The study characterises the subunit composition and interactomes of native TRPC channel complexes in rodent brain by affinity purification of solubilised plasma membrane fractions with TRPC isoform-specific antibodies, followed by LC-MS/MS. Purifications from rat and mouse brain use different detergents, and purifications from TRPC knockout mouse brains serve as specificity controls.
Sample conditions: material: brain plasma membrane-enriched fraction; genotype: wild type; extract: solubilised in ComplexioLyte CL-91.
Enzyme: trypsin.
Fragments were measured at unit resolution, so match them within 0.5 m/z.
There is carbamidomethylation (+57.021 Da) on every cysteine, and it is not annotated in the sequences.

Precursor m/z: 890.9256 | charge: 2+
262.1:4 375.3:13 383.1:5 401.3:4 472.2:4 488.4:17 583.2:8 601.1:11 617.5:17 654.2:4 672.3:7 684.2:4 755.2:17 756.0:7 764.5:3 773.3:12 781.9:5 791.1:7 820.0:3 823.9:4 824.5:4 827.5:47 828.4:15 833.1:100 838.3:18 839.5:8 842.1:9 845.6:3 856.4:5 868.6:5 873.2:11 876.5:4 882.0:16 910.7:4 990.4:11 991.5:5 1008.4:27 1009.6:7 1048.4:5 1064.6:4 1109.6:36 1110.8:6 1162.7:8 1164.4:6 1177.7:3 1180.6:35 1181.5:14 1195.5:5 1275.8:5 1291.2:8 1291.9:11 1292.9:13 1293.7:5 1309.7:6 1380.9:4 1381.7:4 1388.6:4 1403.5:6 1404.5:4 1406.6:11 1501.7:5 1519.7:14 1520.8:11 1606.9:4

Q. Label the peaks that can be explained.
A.
262.1 → y2
375.3 → y3
383.1 → b4-H2O
401.3 → b4
472.2 → b5
488.4 → y4
583.2 → b6-H2O
601.1 → b6
617.5 → y5
654.2 → b7-H2O
672.3 → b7
755.2 → b8-H2O or y13++
773.3 → b8
781.9 → y14-H2O++
791.1 → y14++
827.5 → y7
828.4 → y7 iso1
842.1 → parent-H3PO4++
856.4 → b9-H3PO4
882.0 → parent-H2O++
910.7 → y8-H3PO4
1008.4 → y8
1009.6 → y8 iso1
1109.6 → y9
1110.8 → y9 iso1
1162.7 → y10-H2O
1164.4 → b11
1180.6 → y10
1181.5 → y10 iso1
1195.5 → b12-H3PO4
1309.7 → y11
1388.6 → b13-H2O
1406.6 → b13
1501.7 → b14-H2O
1519.7 → b14
1520.8 → b14 iso1

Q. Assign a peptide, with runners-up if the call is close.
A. AEAEAEATT[Phospho]PIELISR
Match probability: 99%